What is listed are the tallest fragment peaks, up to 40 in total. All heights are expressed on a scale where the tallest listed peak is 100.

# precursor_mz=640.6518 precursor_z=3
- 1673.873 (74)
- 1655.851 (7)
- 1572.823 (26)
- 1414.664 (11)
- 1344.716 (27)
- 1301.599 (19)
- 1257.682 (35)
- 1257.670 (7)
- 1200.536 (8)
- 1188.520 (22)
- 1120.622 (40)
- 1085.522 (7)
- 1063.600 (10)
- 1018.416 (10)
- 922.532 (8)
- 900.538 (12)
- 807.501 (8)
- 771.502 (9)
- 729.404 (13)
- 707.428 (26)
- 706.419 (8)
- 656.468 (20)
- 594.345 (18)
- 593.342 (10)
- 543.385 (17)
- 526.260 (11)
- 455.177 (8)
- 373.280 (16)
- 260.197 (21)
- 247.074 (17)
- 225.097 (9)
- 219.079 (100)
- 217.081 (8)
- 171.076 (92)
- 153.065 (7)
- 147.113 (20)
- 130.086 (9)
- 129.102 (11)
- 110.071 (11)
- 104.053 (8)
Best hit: DMTDISHGYEDLGLLLK [confident]
Modified residues: none; Molecular formula: C84H134N20O29S; Precursor error: -0.6 ppm; Explained intensity: 65%; Backbone bonds with an ion: 14 of 16; Observed mass: 1918.934 Da
Assigned peaks:
147.113  y1+
260.197  y2+
373.280  y3+
543.385  y5+
656.468  y6+
771.502  y7+
900.538  y8+
1063.600  y9+
1120.622  y10+
1257.682  y11+
1344.716  y12+
729.404  y13++
1572.823  y14+
1673.873  y15+
247.074  b2+
129.102  y1-H2O+
130.086  y1-NH3+
1655.851  y15-H2O+
219.079  a2+
217.081  internal-TD
225.097  internal-SH
104.053  imm M
110.071  imm H

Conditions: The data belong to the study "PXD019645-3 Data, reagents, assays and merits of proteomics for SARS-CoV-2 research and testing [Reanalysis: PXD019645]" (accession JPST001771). Sample details: material: cells. Digestion protease: trypsin. Which instrument? Orbitrap Fusion Lumos.